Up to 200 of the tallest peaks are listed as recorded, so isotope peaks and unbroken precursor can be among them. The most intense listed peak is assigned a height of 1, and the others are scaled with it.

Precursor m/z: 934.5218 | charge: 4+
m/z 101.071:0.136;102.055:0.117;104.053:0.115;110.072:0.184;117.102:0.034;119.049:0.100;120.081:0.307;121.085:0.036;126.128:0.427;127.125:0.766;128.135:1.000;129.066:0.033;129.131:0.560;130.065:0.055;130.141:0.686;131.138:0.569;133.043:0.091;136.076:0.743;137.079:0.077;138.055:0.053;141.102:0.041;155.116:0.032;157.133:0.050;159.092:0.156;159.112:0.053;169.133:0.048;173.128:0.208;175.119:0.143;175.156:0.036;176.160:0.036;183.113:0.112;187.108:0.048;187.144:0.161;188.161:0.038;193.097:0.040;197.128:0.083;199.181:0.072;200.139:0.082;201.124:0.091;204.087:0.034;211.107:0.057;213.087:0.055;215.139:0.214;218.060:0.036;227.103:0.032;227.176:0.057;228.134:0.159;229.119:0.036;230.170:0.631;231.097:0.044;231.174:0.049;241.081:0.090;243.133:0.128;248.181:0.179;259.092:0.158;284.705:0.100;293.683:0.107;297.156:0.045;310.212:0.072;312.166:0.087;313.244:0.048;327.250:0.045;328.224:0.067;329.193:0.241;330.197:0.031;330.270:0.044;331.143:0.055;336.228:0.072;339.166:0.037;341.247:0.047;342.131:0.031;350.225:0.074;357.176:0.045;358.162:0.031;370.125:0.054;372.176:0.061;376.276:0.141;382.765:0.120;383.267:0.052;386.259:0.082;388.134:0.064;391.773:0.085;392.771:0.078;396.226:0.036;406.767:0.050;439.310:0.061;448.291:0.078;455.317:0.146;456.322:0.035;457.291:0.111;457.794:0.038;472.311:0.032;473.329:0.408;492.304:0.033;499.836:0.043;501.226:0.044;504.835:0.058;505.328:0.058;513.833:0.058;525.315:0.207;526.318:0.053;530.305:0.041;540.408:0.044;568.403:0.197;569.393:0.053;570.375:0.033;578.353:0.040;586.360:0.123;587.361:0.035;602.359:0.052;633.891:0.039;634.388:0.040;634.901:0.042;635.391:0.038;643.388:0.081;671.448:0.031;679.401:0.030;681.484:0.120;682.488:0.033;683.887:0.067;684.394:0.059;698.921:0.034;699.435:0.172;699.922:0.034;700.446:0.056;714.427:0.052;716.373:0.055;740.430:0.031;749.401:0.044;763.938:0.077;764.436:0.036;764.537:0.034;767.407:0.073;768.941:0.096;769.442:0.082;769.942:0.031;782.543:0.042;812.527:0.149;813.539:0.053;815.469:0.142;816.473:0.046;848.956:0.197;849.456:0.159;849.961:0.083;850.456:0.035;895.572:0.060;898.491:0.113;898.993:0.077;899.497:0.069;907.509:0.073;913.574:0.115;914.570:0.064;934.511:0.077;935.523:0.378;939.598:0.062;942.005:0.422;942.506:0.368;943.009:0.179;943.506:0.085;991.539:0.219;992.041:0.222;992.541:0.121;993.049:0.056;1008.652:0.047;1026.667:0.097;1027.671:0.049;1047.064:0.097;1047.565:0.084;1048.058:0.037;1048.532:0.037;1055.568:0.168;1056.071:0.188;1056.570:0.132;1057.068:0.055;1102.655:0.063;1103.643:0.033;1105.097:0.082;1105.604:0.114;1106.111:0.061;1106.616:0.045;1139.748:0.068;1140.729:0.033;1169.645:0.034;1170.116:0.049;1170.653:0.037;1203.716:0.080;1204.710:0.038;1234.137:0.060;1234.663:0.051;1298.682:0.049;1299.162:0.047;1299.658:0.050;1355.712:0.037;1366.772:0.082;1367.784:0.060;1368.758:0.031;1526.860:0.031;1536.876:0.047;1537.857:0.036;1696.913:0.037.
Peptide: MPK(tmt)IITILEEEVQVSVC(cam)GLYTYGK(tmt)PVPGR - 99%
Modifications: a TMT 6/10/11-plex tag on K3, carbamidomethylation on C17 and a TMT 6/10/11-plex tag on K24; Theoretical neutral mass: 3734.0557 Da; Error: +0.7 ppm; Intensity explained: 72%; Backbone bonds with an ion: 22 of 28; Protein's organism: Bos taurus; Order not shown by the fragments: M1-K3, G23-K24, P25-V26, P27-G28
Interpreted peaks: 101.071 (Q immonium), 102.055 (E immonium), 104.053 (M immonium), 126.128 (reporter ion), 127.125 (reporter ion), 128.135 (reporter ion), 129.131 (reporter ion), 130.141 (reporter ion), 131.138 (reporter ion), 133.043 (C(cam) immonium), 136.076 (Y immonium), 137.079 (Y immonium M+1), 159.112 (internal-VS-CO), 169.133 (internal-PV-CO), 175.119 (y1), 187.108 (internal-VS), 187.144 (internal-IT-CO), 197.128 (internal-PV), 199.181 (internal-II-CO), 200.139 (internal-VQ-CO), 201.124 (internal-EV-CO), 211.107 (internal-EV-H2O), 215.139 (internal-IT), 218.060 (internal-C(cam)G), 227.176 (internal-II), 228.134 (internal-VQ), 229.119 (internal-EV), 230.170 (intact tag), 231.097 (internal-EE-CO), 231.174 (intact tag M+1), 241.081 (internal-EE-H2O), 243.133 (internal-LE), 259.092 (internal-EE), 293.683 (b3++), 310.212 (internal-IIT-H2O), 312.166 (y3-NH3), 328.224 (internal-IIT), 329.193 (y3), 330.197 (y3 M+1), 331.143 (internal-C(cam)GL), 339.166 (internal-EVQ-H2O), 350.225 (b4++), 357.176 (internal-EVQ), 358.162 (internal-EEV), 370.125 (internal-EEE-H2O), 372.176 (internal-LEE), 388.134 (internal-EEE), 406.767 (b5++), 455.317 (internal-PK(tmt)), 456.322 (internal-PK(tmt) M+1), 457.291 (b6++), 457.794 (b6++ M+1), 513.833 (b7++), 525.315 (y5), 526.318 (y5 M+1), 568.403 (internal-PK(tmt)I), 570.375 (b8++), 578.353 (internal-YGK(tmt)), 586.360 (b3), 587.361 (b3 M+1), 602.359 (y9++), 634.901 (b9++), 679.401 (internal-TYGK(tmt)), 681.484 (internal-PK(tmt)II), 682.488 (internal-PK(tmt)II M+1), 683.887 (y10++), 684.394 (y10++ M+1), 740.430 (y11++), 763.938 (b11++), 764.436 (b11++ M+1), 768.941 (y12++), 769.442 (y12++ M+1), 769.942 (y12++ M+2), 812.527 (b5), 848.956 (y13++), 849.456 (y13++ M+1), 849.961 (y13++ M+2), 850.456 (y13++ M+3), 895.572 (b6-H2O), 898.491 (y14++), 898.993 (y14++ M+1), 899.497 (y14++ M+2), 913.574 (b6), 914.570 (b6 M+1), 939.598 (y7), 942.005 (y15++), 942.506 (y15++ M+1), 943.009 (y15++ M+2), 943.506 (y15++ M+3), 991.539 (y16++), 992.041 (y16++ M+1), 992.541 (y16++ M+2), 993.049 (y16++ M+3), 1008.652 (b7-H2O), 1026.667 (b7), 1027.671 (b7 M+1), 1047.064 (y17-NH3++), 1047.565 (y17-NH3++ M+1), 1048.058 (y17-NH3++ M+2), 1055.568 (y17++), 1056.071 (y17++ M+1), 1056.570 (y17++ M+2), 1057.068 (y17++ M+3), 1102.655 (y8), 1105.097 (y18++), 1105.604 (y18++ M+1), 1106.111 (y18++ M+2), 1106.616 (y18++ M+3), 1139.748 (b8), 1203.716 (y9), 1204.710 (y9 M+1), 1234.137 (y20++), 1366.772 (y10), 1367.784 (y10 M+1), 1526.860 (b11), 1536.876 (y12), 1696.913 (y13)

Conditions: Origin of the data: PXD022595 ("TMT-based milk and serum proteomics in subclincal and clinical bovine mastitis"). Sampled organism(s): Bos taurus. BCA protein assay; 35 µg protein reduced (DTT), alkylated (IAA), acetone-precipitated, trypsin-digested; TMT sixplex labelling with pooled internal standard; DDA LC-MS/MS on Q Exactive. Peptides were produced with trypsin as the protease. The instrument was Q Exactive.